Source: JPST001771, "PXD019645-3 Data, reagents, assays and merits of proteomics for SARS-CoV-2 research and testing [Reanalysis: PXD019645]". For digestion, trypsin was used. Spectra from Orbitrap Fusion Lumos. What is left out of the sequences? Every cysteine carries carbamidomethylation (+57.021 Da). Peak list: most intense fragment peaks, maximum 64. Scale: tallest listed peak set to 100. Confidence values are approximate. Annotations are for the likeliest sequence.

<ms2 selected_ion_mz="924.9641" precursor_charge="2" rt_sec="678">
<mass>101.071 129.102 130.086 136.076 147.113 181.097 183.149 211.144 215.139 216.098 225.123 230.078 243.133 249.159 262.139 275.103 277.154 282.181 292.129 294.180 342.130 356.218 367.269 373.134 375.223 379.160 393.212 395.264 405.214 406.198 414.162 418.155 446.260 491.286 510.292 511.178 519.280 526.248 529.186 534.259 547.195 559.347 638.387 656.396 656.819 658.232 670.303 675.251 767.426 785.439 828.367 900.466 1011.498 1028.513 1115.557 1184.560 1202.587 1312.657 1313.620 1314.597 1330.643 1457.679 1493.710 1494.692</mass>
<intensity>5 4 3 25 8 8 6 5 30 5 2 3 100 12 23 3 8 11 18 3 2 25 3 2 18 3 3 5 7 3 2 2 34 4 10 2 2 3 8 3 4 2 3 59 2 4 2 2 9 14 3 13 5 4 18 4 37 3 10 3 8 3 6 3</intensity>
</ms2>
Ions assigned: imm Q 101.07, y1-H2O 129.10, y1-NH3 130.09, imm Y 136.08, y1 147.11, int PI-CO 183.15, int PI 211.14, a2 215.14, int QS 216.10, b2-H2O 225.12, b2 243.13, int IY-CO 249.16, y2 262.14, int IY 277.15, int PIA 282.18, int YQ 292.13, int DEP 342.13, b3 356.22, int QDE 373.13, y3 375.22, int YQS 379.16, int PIAL 395.26, int IYQ 405.21, int EIY 406.20, int SSQD 418.16, y4 446.26, a4 491.29, int PIALD 510.29, b4 519.28, y5 559.35, y6-H2O 638.39, y6 656.40, y12-H2O++ 656.82, y7-H2O 767.43, y7 785.44, y8 900.47, y9-NH3 1011.50, y10 1115.56, y11 1202.59, y12-NH3 1313.62, y12 1330.64, b13-NH3 1457.68, y13 1493.71
Hits: {"LEIYQSSQDEPIALDK": "confident"}
Mods: none
Matched intensity: 89%
Order taken from the database: L1-E2, S7-Q8